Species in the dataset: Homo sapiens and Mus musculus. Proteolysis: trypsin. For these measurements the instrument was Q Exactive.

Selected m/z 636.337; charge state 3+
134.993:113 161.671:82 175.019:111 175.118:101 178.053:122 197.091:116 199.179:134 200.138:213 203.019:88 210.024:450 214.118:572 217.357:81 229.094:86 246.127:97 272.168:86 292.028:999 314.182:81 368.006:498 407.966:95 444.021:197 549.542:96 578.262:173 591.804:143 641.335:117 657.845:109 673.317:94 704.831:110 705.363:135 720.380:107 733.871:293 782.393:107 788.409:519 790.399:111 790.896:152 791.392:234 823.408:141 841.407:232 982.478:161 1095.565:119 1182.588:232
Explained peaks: [(175.118, "y1"), (578.262, "y6"), (788.409, "y8"), (982.478, "y10"), (1095.565, "y11"), (1182.588, "y12"), (591.804, "y12^2"), (641.335, "y13^2"), (705.363, "y15^2"), (733.871, "y16^2"), (790.896, "y17^2"), (214.118, "b2"), (782.393, "y17-NH3^2"), (197.091, "b2-NH3"), (791.392, "y17^2 isotope")]
Interpretation: VNINGGAVSLGHPIGMSGAR
Match confidence: near certain
Mods: none; Calculated monoisotopic mass: 1905.9843 Da; Matched intensity: 41%; Cleavages seen: 11 of 19; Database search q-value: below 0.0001; Measured neutral mass: 1905.989 Da